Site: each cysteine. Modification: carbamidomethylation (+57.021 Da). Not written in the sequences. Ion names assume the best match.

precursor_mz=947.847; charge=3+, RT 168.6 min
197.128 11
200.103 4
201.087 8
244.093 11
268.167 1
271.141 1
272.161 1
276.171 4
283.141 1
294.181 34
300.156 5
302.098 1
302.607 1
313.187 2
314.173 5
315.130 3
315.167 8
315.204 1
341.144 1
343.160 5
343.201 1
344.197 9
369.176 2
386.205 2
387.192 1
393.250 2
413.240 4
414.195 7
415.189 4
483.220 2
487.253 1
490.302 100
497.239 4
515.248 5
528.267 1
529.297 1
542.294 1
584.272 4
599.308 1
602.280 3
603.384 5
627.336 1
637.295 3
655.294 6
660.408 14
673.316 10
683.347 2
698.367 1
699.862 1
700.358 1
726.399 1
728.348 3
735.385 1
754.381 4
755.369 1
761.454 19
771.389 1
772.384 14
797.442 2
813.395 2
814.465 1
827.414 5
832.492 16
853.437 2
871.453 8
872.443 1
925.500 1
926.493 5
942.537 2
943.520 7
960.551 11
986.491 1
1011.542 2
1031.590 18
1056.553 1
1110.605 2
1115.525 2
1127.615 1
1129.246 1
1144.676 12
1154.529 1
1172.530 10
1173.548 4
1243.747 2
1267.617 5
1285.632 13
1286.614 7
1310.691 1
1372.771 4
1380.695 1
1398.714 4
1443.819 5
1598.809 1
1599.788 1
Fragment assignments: 294.18 [y2+ +FK] | 393.25 [y3+ +V] | 197.13 [y3++] | 490.30 [y4+ +P] | 603.38 [y5+ +I] | 660.41 [y6+ +G] | 761.45 [y7+ +T] | 832.49 [y8+ +A] | 960.55 [y9+ +Q] | 1031.59 [y10+ +A] | 1144.68 [y11+ +L] | 1243.75 [y12+ +V] | 1372.77 [y13+ +E] | 1443.82 [y14+ +A] | 244.09 [b3+ +AGD] | 343.16 [b4+ +V] | 414.20 [b5+ +A] | 515.25 [b6+ +T] | 602.28 [b7+ +S] | 673.32 [b8+ +A] | 772.38 [b9+ +V] | 871.45 [b10+ +V] | 1115.53 [b12+ +DE] | 1172.53 [b13+ +G] | 1285.63 [b14+ +L] | 1398.71 [b15+ +I] | 276.17 [y2-H2O+] | 942.54 [y9-H2O+] | 943.52 [y9-NH3+] | 497.24 [b6-H2O+] | 584.27 [b7-H2O+] | 754.38 [b9-H2O+] | 853.44 [b10-H2O+] | 1154.53 [b13-H2O+] | 1267.62 [b14-H2O+] | 1380.70 [b15-H2O+] | 315.17 [a4+] | 386.21 [a5+] | 487.25 [a6+] | 200.10 [internal AQ] | 201.09 [internal AE] | 268.17 [internal GIP] | 271.14 [internal AQA] | 272.16 [internal VAT] | 300.16 [internal EGL] | 302.10 [internal DEG] | 313.19 [internal LAQ] | 314.17 [internal VVD] | 344.20 [internal PVF] | 413.24 [internal EGLI]
Rank 1: AGDVATSAVVDEGLIAEVLAQATGIPVFK
Conf.: confident
Modifications: none | Chemical formula: C127H209N31O42 | Theoretical neutral mass: 2840.5171 Da | Cleavages seen: 24 of 28 | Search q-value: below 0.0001 | Precursor neutral mass: 2840.519 Da | Order not fixed by the main ion series: A1-D3, D11-E12, F28-K29

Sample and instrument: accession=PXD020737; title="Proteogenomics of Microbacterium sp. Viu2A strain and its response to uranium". The analysed material came from Microbacterium sp. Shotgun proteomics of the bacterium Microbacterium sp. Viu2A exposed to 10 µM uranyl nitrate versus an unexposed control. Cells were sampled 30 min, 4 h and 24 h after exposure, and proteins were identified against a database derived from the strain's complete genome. Recorded for this sample: strain: Viu2A. Digestion enzyme: trypsin. Note that the instrument was Q Exactive HF.